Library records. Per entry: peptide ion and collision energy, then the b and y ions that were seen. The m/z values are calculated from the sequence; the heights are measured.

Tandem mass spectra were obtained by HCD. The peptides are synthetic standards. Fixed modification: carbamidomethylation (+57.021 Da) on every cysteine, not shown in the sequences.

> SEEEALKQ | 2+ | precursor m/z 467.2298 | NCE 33
147.076	42	y1+
217.082	100	b2+
275.171	81	y2+
346.124	14	b3+
388.255	22	y3+
459.293	27	y4+
546.204	6	b5+
588.335	18	y5+
717.378	47	y6+

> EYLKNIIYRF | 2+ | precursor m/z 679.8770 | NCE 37
166.086	3	y1+
293.113	41	b2+
322.187	10	y2+
406.197	2	b3+
477.282	8	y7++
485.251	21	y3+
519.287	2	b8++
533.824	1	y8++
597.338	3	b9++
598.335	39	y4+
615.356	2	y9++
648.335	3	b5+
711.419	39	y5+
761.419	1	b6+
825.462	100	y6+
953.557	55	y7+
1066.641	23	y8+

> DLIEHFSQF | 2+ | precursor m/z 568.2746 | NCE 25
166.086	100	y1+
229.118	75	b2+
294.145	11	y2+
342.202	14	b3+
381.177	3	y3+
421.706	5	b7++
454.219	6	y7++
485.735	9	b8++
528.245	4	y4+
608.304	13	b5+
665.304	9	y5+
755.372	22	b6+
794.347	25	y6+
842.404	41	b7+
907.431	63	y7+
970.463	71	b8+

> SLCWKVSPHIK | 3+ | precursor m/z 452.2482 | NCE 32
147.113	25	y1+
201.123	31	b2+
247.658	7	y4++
260.197	32	y2+
291.174	4	y5++
338.168	1	b5++
361.154	14	b3+
397.256	32	y3+
404.756	11	y7++
494.309	58	y4+
497.795	16	y8++
547.233	1	b4+
577.811	100	y9++
581.341	42	y5+
634.353	13	y10++
680.409	53	y6+
774.397	3	b6+
808.504	41	y7+
861.429	1	b7+
994.583	7	y8+

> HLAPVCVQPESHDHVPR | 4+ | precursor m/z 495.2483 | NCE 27
251.150	4	b2+
259.658	3	b5++
272.172	7	y2+
322.187	11	b3+
339.673	12	b6++
358.509	7	y9+++
371.240	2	y3+
389.207	4	b7++
419.240	5	b4+
424.212	6	y7++
487.561	2	y12+++
488.733	3	y8++
508.299	6	y4+
518.309	26	b5+
537.260	100	y9++
601.289	5	y10++
623.326	3	y5+
650.823	11	y11++
678.339	21	b6+
730.839	6	y12++
760.385	1	y6+
777.408	7	b7+
847.417	3	y7+
905.466	1	b8+
1073.512	4	y9+

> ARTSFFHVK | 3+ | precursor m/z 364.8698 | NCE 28
147.113	22	y1+
192.124	20	y3++
228.146	14	b2+
246.181	30	y2+
265.658	16	y4++
329.193	14	b3+
339.192	4	y5++
382.708	2	y6++
383.240	55	y3+
416.225	100	b4+
424.214	12	b7++
473.748	2	b8++
511.283	2	y8++
530.309	44	y4+
563.294	65	b5+
677.377	7	y5+
710.362	33	b6+
764.409	1	y6+
847.421	3	b7+

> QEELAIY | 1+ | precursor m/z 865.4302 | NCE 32
258.108	51	b2+
295.165	9	y2+
387.151	100	b3+
500.235	34	b4+
571.272	45	b5+

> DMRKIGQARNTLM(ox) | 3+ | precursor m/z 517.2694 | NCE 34
166.053	100	y1+
279.137	6	y2+
322.681	5	b5++
351.192	3	b6++
403.176	4	b3+
415.221	26	b7++
528.790	4	b9++
531.271	8	b4+
585.812	8	b10++
636.336	54	b11++
644.355	5	b5+
650.329	5	y5+
692.878	71	b12++
701.376	9	b6+
721.366	9	y6+
849.425	2	y7+
906.446	4	y8+

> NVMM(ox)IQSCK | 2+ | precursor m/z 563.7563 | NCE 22
147.113	5	y1+
214.119	46	b2+
307.143	3	y2+
345.159	9	b3+
394.175	14	y3+
457.201	38	y7++
492.194	8	b4+
506.735	7	y8++
522.234	14	y4+
605.279	5	b5+
635.318	12	y5+
733.337	6	b6+
782.354	24	y6+
913.394	100	y7+

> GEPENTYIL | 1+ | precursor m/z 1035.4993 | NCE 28
245.186	5	y2+
284.124	5	b3+
413.167	9	b4+
527.210	17	b5+
623.340	4	y5+
628.257	50	b6+
791.321	87	b7+
849.435	100	y7+
904.405	57	b8+